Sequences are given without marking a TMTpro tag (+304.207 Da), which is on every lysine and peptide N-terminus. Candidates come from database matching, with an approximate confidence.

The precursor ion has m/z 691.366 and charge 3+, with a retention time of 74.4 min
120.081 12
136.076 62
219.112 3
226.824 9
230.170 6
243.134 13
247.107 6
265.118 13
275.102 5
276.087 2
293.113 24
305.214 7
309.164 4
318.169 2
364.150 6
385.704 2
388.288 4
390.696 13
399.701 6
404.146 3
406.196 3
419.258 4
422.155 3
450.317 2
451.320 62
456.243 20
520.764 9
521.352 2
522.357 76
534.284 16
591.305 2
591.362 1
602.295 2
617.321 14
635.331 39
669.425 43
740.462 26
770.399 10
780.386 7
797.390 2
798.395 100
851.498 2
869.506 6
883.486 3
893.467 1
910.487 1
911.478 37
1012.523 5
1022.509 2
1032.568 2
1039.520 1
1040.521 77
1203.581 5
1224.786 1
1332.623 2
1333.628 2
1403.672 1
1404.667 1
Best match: NDTYLEYEAFAK
Chance of being right: 99%
Also possible: none
PTMs: only the fixed ones
Formula: C83[13C]14H144N16[15N]4O29
Calculated monoisotopic mass: 2071.0759 Da
Measured neutral mass: 2071.076 Da
Order not fixed by the main ion series: none
Fragment ions: 120.08 -> imm. F; 136.08 -> imm. Y; 219.11 -> int AF; 243.13 -> int LE; 247.11 -> int TY-H2O; 265.12 -> int TY; 275.10 -> int EY-H2O; 293.11 -> int EY; 305.21 -> cleaved tag; 364.15 -> int YEA; 404.15 -> int EYE-H2O; 406.20 -> int YLE; 419.26 -> b1+; 422.16 -> int EYE; 451.32 -> y1+; 522.36 -> y2+; 534.28 -> b2+; 617.32 -> b3-H2O+; 635.33 -> b3+; 669.43 -> y3+; 740.46 -> y4+; 770.40 -> a4+; 780.39 -> b4-H2O+; 798.40 -> b4+; 851.50 -> y5-H2O+; 869.51 -> y5+; 883.49 -> a5+; 893.47 -> b5-H2O+; 911.48 -> b5+; 1012.52 -> a6+; 1022.51 -> b6-H2O+; 1032.57 -> y6+; 1040.52 -> b6+; 1203.58 -> b7+; 1332.62 -> b8+; 1333.63 -> b8+ isotope; 1403.67 -> b9+; 1404.67 -> b9+ isotope

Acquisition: Digestion of the proteins employed trypsin. Instrument = Orbitrap Fusion Lumos.